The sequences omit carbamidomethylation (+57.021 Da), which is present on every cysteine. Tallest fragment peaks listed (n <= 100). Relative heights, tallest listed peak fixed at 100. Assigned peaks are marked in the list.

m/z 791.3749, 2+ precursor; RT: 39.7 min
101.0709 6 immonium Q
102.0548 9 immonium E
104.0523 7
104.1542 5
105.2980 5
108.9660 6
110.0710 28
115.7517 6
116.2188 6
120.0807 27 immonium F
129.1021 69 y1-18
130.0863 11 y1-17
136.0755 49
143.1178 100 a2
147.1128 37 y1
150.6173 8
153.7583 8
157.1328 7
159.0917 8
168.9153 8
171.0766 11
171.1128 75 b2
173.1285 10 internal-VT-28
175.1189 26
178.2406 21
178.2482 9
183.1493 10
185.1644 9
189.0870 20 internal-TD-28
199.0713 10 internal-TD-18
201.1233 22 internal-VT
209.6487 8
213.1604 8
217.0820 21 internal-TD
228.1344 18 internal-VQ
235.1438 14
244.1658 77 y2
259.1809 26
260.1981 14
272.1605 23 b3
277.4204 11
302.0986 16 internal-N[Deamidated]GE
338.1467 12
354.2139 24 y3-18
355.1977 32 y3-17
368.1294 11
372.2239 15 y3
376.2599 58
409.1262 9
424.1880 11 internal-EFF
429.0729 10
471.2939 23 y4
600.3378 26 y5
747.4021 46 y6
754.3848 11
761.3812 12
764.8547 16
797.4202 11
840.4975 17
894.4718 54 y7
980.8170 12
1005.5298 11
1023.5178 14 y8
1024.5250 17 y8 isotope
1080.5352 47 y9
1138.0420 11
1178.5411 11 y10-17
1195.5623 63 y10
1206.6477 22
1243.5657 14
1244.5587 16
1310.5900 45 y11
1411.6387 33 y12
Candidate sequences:
- AVTDN[Deamidated]GEFFEVQPK, 99%
Formula: C71H104N16O25
Explained intensity: 64%
Bond coverage: 12 of 13
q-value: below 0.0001
Residues the ladder does not order: A1-V2

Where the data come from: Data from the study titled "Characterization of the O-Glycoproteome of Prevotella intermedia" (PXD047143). Species sampled: Prevotella intermedia ATCC 25611 = DSM 20706. Sample details: strain: ATCC 25611. The peptides come from proteins digested with trypsin. Instrument: Orbitrap Fusion Lumos, HCD.